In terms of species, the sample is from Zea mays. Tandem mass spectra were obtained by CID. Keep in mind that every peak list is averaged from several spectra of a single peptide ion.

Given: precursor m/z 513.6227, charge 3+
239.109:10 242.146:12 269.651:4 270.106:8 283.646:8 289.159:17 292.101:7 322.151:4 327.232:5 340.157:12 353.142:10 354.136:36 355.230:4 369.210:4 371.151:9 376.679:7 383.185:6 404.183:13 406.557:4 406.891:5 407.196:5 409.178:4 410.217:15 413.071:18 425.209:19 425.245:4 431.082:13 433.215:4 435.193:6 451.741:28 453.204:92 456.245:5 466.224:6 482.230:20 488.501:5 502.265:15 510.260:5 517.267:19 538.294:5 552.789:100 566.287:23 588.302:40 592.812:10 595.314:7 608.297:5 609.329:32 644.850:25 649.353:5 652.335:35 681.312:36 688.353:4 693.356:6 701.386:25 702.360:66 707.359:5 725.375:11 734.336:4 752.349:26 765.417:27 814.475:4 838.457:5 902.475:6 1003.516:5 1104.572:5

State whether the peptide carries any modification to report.
No, none to report.

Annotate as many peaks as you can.
289.159,y2
404.183,y3
517.267,y4
588.302,y5
701.386,y6
814.475,y7
592.812,y11(2+)
649.353,y12(2+)
242.146,b3
355.230,b4
725.375,b8
838.457,b9
707.359,b8-H2O
327.232,a4

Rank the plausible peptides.
AGILPGDTILAIDNR
Probability: 99%

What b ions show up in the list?
b3, b4, b8 and b9.